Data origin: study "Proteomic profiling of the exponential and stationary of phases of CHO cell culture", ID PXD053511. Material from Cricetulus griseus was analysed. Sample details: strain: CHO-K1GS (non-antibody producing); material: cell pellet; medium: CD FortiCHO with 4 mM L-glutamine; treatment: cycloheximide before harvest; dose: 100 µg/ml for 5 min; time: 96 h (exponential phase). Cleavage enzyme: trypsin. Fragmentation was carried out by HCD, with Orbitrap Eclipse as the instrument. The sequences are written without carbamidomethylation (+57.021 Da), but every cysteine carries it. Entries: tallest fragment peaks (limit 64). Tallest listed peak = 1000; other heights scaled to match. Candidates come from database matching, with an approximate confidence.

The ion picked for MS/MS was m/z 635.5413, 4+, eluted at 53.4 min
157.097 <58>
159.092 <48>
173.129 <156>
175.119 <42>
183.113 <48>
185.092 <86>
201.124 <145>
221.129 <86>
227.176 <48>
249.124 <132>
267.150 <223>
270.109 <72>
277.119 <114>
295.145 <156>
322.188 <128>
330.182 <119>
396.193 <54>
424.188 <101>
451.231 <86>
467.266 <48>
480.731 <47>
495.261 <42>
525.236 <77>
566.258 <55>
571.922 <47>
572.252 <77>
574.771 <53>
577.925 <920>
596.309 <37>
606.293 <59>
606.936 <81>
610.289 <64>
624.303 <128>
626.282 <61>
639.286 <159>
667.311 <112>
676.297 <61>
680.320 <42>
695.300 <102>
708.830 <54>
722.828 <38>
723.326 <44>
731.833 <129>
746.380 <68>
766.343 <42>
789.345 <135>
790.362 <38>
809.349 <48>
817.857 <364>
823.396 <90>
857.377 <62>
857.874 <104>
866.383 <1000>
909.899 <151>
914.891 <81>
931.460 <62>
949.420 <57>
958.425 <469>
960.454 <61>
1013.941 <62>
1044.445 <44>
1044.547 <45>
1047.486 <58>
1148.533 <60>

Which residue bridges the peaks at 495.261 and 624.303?
Delta = 129.042; match: glutamate (E) (residue mass 129.043).

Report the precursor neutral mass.
2538.136 Da, which is the difference m/z − 1.00728 multiplied by 4.

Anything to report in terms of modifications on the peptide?
None.

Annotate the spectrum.
y1 +R = 175.119; y2 +F = 322.188; y3 +E = 451.231; y4 +D = 566.258; y5 +E = 695.300; y6 +K = 823.396; y7 +H = 960.454; y7(2+) = 480.731; y8 +S = 1047.486; y9 +T = 1148.533; y9(2+) = 574.771; y10(2+) +A = 610.289; y11(2+) +N = 667.311; y12(2+) +E = 731.833; y13(2+) +D = 789.345; y14(2+) +G = 817.857; y15(2+) +P = 866.383; y15(3+) = 577.925; y16(2+) +S = 909.899; y16(3+) = 606.936; y17(2+) +P = 958.425; y17(3+) = 639.286; b2 +VT = 201.124; b4 +FF = 495.261; b5 +E = 624.303; y12-H2O(2+) = 722.828; y12-NH3(2+) = 723.326; y14-NH3(2+) = 809.349; y15-H2O(2+) = 857.377; y15-NH3(2+) = 857.874; y17-H2O(2+) = 949.420; y18-H2O(2+) = 1013.941; b2-H2O = 183.113; b3-H2O = 330.182; b5-H2O = 606.293; a2 = 173.129; a4 = 467.266; a5 = 596.309; PS-CO internal = 157.097; PS internal = 185.092; TF-CO internal = 221.129; TF internal = 249.124; FF-CO internal = 267.150; PGD internal = 270.109; FE internal = 277.119; FF internal = 295.145; TFF internal = 396.193; FFE internal = 424.188; TFFE internal = 525.236

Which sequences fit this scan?
1. VTFFEPSPGDENATSHKEDEFR [99%]

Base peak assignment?
m/z 866.383 corresponds to y15(2+), i.e. the last 15 residues (PGDENATSHKEDEFR), charge 2+.

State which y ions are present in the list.
y1, y2, y3, y4, y5, y6, y7, y8, y9, y10, y11, y12, y13, y14, y15, y16 and y17.

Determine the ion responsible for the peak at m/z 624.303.
The ion at m/z 624.303 is b5, corresponding to the first 5 residues (VTFFE), charge 1+.

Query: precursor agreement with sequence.
The theoretical value, m/z 635.5398, yields a relative error of +2.4 ppm.